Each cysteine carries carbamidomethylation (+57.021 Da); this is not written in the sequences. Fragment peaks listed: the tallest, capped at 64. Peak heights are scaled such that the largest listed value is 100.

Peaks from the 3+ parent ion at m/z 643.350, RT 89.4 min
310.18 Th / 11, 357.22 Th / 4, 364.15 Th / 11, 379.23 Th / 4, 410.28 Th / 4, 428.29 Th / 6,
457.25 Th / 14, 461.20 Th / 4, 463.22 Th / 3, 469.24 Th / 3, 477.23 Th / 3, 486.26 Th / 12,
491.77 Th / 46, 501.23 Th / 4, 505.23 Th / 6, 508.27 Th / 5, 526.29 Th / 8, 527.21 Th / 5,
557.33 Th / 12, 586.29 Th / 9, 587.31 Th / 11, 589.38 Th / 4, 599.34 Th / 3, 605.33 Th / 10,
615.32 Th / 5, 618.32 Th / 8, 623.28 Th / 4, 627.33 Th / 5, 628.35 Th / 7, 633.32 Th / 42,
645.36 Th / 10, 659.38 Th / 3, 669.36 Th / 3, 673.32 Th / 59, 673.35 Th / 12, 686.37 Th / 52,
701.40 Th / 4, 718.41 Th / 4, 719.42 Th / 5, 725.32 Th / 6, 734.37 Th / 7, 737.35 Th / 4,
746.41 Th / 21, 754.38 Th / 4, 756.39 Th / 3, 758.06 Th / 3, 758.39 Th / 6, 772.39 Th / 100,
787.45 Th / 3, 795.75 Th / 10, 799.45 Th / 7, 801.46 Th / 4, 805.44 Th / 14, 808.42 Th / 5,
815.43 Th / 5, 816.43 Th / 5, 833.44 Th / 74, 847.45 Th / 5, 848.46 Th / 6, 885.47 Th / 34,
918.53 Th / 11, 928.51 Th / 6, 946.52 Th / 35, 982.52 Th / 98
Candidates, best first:
- SLKVEEFLPIVSEFYK | 0.50
- SIKVEEFLPIVSEFYK | 0.50
Measured neutral mass: 1927.028 Da
Ions assigned, assuming the first:
310.18  y2
364.15  int. SEF
410.28  b4-H2O
428.29  b4
457.25  y3
463.22  int. VSEF
486.26  int. KVEE
491.77  y8++
505.23  int. VEEF
526.29  int. PIVSE
527.21  int. SEFY
557.33  b5
586.29  y4
673.32  y5
686.37  b6
754.38  y6-H2O
772.39  y6
805.44  a7
815.43  b7-H2O
816.43  b7-H2O iso1
833.44  b7
885.47  y7
918.53  a8
928.51  b8-H2O
946.52  b8
982.52  y8

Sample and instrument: Organism: Adineta vaga. Conditions of this sample: material: whole animal soluble protein extract. Digestion of the proteins employed trypsin. Analysis was carried out on timsTOF Pro.